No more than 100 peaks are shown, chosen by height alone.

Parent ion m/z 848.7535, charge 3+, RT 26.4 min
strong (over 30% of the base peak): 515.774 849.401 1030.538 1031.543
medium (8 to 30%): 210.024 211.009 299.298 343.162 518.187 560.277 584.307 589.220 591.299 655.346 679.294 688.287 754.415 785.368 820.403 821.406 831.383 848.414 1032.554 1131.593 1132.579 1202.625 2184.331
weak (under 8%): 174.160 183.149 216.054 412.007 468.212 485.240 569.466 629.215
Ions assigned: y5 (591.299); y7 (820.403); y9 (1030.538); y9++ (515.774); y10 (1131.593); y11 (1202.625); b4 (485.240); b5 (584.307); b6 (655.346); b7 (754.415); b4-NH3 (468.212); int NEV (343.162); y7 isotope (821.406); y9 isotope (1031.543); y9 2nd isotope (1032.554)
Rank 1: QLNEVAVGGSSNDAATPITQSEEVK [90%]
Modifications: none
Elemental formula: C105H174N30O43
Calculated mass: 2543.2351 Da
Matched intensity: 60%
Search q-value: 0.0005
Neutral mass: 2543.239 Da
Cleavage: one end was not made by the enzyme
Residues whose order the peaks leave open: Q1-E4, G8-A14, P17-I18, T19-Q20, S21-K25

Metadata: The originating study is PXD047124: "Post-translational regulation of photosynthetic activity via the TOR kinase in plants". The material is from Nicotiana benthamiana. The enzyme used for digestion was trypsin. Tandem mass spectra were obtained on Q Exactive by means of HCD fragmentation.